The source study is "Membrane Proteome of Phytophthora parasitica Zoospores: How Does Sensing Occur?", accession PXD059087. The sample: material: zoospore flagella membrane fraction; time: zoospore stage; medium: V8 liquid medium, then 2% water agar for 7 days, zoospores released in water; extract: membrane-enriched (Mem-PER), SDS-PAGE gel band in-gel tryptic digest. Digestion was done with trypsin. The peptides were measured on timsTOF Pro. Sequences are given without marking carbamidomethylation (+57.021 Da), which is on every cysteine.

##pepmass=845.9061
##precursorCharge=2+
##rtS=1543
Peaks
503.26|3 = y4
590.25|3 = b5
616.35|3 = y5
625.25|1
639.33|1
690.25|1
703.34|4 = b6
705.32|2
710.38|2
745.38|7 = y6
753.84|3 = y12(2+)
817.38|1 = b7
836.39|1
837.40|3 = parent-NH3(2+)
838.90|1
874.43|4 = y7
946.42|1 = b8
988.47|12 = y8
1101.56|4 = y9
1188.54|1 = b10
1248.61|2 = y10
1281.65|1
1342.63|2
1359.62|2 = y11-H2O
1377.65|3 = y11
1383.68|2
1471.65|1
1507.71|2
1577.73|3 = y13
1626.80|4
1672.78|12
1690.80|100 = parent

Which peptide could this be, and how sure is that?
LAEEM[Oxidation]INEEINDVR (99%)

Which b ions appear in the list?
b5, b6, b7, b8 and b10.

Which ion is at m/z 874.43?
The peak at m/z 874.43 is the ion y7, which here means the last 7 residues (EEINDVR), charge 1+.

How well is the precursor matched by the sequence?
Calculated m/z 845.9013 implies an error of +5.7 ppm.